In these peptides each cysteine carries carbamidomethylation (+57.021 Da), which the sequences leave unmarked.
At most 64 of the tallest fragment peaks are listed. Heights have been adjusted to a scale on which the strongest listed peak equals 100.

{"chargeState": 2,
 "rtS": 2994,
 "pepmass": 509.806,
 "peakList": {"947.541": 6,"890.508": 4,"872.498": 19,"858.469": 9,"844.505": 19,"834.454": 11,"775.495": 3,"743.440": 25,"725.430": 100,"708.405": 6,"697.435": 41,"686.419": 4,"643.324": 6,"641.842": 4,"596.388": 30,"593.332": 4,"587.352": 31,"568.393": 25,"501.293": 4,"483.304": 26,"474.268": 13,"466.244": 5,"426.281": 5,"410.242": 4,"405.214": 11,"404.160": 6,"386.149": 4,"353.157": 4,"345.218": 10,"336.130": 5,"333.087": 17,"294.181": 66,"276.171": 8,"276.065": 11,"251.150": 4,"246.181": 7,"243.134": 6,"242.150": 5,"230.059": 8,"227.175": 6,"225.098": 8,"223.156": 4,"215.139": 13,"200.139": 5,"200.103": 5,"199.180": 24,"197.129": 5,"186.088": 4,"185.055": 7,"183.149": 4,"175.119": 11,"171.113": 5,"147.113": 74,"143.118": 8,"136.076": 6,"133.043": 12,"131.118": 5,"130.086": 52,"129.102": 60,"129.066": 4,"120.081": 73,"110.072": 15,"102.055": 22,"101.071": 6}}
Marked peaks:
y1	147.11
y2	294.18
y5	593.33
b4	426.28
b5	483.30
b6	596.39
b7	725.43
b8	872.50
y1-H2O	129.10
y1-NH3	130.09
y2-H2O	276.17
y3-H2O	405.21
b7-NH3	708.41
a6	568.39
a7	697.44
a8	844.51
parent-NH3²⁺	501.29
int(GL-CO)	143.12
int(GL)	171.11
int(IE-CO)	215.14
int(IE)	243.13
imm. E	102.06
imm. F	120.08
Peptide: RGLVGIEFK, confident
Molecular formula: C47H79N13O12 | Theoretical neutral mass: 1017.5971 Da | Protein: Desmoplakin (DSP, P15924) | Protein positions: 2318-2326 | Species: Homo sapiens | Precursor neutral mass: 1017.597 Da

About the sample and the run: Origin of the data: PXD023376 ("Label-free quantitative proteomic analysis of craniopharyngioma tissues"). The sample was obtained from Homo sapiens. enzyme=trypsin. Spectra were recorded on Q Exactive Plus using HCD fragmentation.